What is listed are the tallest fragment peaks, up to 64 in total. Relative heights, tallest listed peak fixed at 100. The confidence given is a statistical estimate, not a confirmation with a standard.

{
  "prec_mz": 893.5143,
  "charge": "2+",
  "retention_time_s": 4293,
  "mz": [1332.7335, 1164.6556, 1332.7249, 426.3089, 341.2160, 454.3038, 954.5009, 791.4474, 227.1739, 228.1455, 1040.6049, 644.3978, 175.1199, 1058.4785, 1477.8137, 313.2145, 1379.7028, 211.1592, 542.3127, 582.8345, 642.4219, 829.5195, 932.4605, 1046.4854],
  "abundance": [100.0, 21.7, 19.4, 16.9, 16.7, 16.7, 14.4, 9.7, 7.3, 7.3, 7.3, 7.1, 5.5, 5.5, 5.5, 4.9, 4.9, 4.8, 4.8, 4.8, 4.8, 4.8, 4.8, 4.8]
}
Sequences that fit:
1. ILGGIPAPIYFGALIDR, 90%
Mods: none
Explained intensity: 70%
Source protein: Solute carrier organic anion transporter family member 1A4 (Slco1a4, Q9EP96)
Protein positions: 557-573
Stretches of unproven order: P6-A7, P8-I9, F11-D16
Ion assignments: 175.1199 is y1, 227.1739 is b2, 341.2160 is b4, 426.3089 is a5, 454.3038 is b5, 582.8345 is y10²⁺, 791.4474 is y7, 954.5009 is y8, 1164.6556 is y10, 1332.7335 is y12

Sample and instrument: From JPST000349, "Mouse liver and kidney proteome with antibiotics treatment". The sample was taken from Mus musculus. The study asks how dysbiosis (altered gut flora, for example after antibiotic treatment) changes protein levels in mouse liver and kidney, focusing on drug-metabolizing enzymes and transporters relevant to pharmacokinetics. Recorded for this sample: material: liver. For digestion, trypsin was used. Acquired on TripleTOF 5600.